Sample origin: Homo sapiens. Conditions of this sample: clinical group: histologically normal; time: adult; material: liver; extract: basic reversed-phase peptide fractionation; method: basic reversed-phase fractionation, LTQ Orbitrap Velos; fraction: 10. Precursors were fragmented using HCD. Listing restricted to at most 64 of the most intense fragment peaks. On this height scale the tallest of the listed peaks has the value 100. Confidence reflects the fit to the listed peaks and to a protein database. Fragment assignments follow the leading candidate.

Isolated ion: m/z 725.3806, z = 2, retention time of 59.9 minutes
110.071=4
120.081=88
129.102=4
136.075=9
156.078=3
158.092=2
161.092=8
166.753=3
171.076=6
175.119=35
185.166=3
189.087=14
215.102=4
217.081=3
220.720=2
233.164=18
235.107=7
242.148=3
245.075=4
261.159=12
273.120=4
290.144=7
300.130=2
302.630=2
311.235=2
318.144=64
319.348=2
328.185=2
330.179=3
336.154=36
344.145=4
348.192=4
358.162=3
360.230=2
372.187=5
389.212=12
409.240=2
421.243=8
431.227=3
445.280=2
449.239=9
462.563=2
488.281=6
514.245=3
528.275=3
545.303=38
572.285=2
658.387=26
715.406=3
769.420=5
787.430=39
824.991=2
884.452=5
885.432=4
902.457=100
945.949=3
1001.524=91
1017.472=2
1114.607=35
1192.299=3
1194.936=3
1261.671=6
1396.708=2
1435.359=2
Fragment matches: 902.46 y8 | 1001.52 y9 | 120.08 F immonium | 318.14 b3-H2O | 787.43 y7 | 545.30 y5 | 336.15 b3 | 1114.61 y10 | 175.12 y1 | 658.39 y6 | 233.16 int(FL-CO) | 189.09 b2 | 389.21 y3 | 261.16 int(FL) | 449.24 b4 | 161.09 a2 | 421.24 a4 | 290.14 y2 | 235.11 int(SF) | 171.08 b2-H2O | 488.28 y4 | 1261.67 y11 | 884.45 y8-H2O | 769.42 y7-H2O | 372.19 y3-NH3 | 348.19 int(SFL) | 273.12 y2-NH3 | 215.10 int(VD) | 245.08 int(DE) | 344.15 int(VDE) | 885.43 y8-NH3 | 217.08 int(DE-CO) | 431.23 b4-H2O | 330.18 int(SFL-H2O) | 358.16 int(DEL) | 528.28 y5-NH3 | 360.23 int(FLV) | 328.19 int(LVD) | 158.09 y1-NH3
Likeliest peptide: TSFLVDELGVVDR
Posterior probability: 99%
Other candidates: none
Molecular formula: C64H104N16O22 | Theoretical neutral mass: 1448.7511 Da | Precursor error: -3.1 ppm | Cleavages seen: 11 of 12 | Protein: Mitofusin-2 (MFN2, O95140) | Organism: Homo sapiens | Precursor neutral mass: 1448.747 Da | Stretches of unproven order: T1-S2